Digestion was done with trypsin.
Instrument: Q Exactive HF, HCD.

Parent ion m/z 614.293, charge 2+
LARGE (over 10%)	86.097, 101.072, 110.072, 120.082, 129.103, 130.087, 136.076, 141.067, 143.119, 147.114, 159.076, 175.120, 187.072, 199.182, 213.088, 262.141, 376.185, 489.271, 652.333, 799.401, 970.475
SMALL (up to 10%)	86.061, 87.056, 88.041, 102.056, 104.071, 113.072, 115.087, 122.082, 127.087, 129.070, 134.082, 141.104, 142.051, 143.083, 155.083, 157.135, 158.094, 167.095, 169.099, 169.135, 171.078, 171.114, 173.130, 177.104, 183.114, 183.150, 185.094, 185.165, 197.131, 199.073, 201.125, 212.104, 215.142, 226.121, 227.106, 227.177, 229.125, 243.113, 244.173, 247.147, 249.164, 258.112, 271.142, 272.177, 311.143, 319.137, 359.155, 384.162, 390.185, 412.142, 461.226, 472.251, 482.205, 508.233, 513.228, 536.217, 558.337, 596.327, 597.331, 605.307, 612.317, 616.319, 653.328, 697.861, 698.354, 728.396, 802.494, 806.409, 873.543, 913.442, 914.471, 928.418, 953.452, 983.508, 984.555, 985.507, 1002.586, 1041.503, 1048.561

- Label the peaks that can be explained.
  y1 (147.114), y2 (262.141), y3 (376.185), y4 (489.271), y5 (652.333), y6 (799.401), y7 (913.442), y8 (970.475), y9 (1041.503), b2 (187.072), b3 (258.112), y1-H2O (129.103), y1-NH3 (130.087), y3-NH3 (359.155), y8-NH3 (953.452), a1 (88.041), a2 (159.076), int. AA-CO (115.087), int. AA (143.083), int. FY (311.143), int. GNFY (482.205), imm. L/I (86.097), imm. N (87.056), imm. F (120.082), imm. Y (136.076)

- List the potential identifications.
  1. N[Deamidated]AAGNFYINDK (98%)